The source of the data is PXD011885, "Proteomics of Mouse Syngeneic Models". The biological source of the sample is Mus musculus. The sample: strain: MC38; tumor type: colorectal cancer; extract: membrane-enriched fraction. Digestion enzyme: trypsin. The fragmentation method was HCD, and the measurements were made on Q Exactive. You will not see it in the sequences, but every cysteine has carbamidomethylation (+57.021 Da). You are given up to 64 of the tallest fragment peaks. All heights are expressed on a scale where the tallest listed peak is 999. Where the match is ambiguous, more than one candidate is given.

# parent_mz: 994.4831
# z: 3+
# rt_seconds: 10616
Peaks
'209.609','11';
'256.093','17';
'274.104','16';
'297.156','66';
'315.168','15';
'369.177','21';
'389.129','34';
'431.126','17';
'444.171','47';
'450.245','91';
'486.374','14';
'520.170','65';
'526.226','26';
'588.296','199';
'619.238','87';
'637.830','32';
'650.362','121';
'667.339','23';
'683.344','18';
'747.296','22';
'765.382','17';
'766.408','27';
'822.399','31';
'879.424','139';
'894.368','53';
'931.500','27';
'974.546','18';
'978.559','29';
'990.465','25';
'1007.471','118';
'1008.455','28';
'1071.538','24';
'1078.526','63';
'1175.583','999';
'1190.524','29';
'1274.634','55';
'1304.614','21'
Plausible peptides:
- DASDMVQFINSILDGTVPAQGGDSIFQR, probability 99%
Modified residues: none | Elemental formula: C128H201N35O45S | Theoretical neutral mass: 2980.4237 Da | Intensity explained: 88% | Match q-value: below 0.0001 | From protein: Protein disulfide-isomerase TMX3 (Tmx3, Q8BXZ1) | Location: 331-358 | Measured neutral mass: 2980.427 Da
Identified fragments: 1175.58 y11 | 588.30 y11^2 | 879.42 y8 | 650.36 y5 | 1007.47 y9 | 450.25 y3 | 619.24 b6 | 297.16 PAQ internal | 520.17 b5 | 1078.53 y10 | 1274.63 y12 | 894.37 b8 | 389.13 b4 | 637.83 y12^2 | 822.40 y7 | 1190.52 b11-H2O | 526.23 PAQGGD internal | 990.47 y9-NH3 | 747.30 b7 | 765.38 y6 | 256.09 b3-H2O | 274.10 b3 | 315.17 INS internal